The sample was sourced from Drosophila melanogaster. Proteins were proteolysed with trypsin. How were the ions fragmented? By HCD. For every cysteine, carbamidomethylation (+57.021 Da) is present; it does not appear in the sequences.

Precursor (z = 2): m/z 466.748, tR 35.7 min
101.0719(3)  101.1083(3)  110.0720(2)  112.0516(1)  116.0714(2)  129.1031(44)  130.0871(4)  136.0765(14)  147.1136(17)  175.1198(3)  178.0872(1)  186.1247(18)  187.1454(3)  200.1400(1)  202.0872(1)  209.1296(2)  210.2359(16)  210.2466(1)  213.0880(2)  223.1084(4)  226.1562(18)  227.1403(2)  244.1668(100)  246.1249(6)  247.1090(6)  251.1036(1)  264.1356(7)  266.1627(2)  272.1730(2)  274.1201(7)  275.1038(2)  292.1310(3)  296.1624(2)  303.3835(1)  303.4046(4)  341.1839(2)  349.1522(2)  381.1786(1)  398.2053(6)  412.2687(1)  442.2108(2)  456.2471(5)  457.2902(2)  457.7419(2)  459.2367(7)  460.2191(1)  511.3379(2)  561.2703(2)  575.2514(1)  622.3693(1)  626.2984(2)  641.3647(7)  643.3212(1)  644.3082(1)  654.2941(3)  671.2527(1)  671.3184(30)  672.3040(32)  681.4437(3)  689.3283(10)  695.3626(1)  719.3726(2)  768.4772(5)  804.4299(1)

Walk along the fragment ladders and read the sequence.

The precursor, m/z 466.748 with charge state 2+, has neutral mass 931.481 Da.

y-ion ladder, read starting at the C-terminus, from H2O plus a proton (19.018):
y1 147.1136: +128.0958 = K
y2 244.1668: +97.0532 = P
y4 456.2471: +212.0803 = perhaps D + P (order unknown)
y6 641.3647: +185.1176 = perhaps G + K (order unknown)
y7 804.4299: +163.0652 = Y
Last y ion to whole peptide (MH+): 128.06 = Q

b ladder, read from the N-terminal end, beginning with a proton (1.007):
b2 292.1310: +291.1237 = perhaps Q + Y (order unknown)
b3 349.1522: +57.0212 = G
b ion 689.3283: +340.1761 = an unread stretch
Remainder from the last b ion to MH+ minus water: 225.15 = perhaps K + P (order unknown)

From b 349.1522, y 456.2471 and the neutral mass: 128.10 = K

Result: QYGK<gap 212.0803>PK, incomplete where a mass is shown.

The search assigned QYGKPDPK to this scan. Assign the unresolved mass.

212.0803 = PD (calculated 212.080)
Total: 931.476 Da calculated, 931.481 Da from the precursor.

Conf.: 0.99
Fragment matches:
  101.0719 a1
  101.1083 immonium K
  129.1031 y1-H2O
  130.0871 y1-NH3
  136.0765 immonium Y
  147.1136 y1
  186.1247 int. GK
  213.0880 int. PD
  226.1562 y2-H2O
  227.1403 y2-NH3
  244.1668 y2
  264.1356 a2
  274.1201 b2-H2O
  275.1038 b2-NH3
  292.1310 b2
  341.1839 y3-H2O
  349.1522 b3
  398.2053 int. GKPD
  456.2471 y4
  457.7419 prec-H2O(2+)
  459.2367 b4-H2O
  460.2191 b4-NH3
  641.3647 y6
  671.3184 b6-H2O
  672.3040 b6-NH3
  689.3283 b6
  804.4299 y7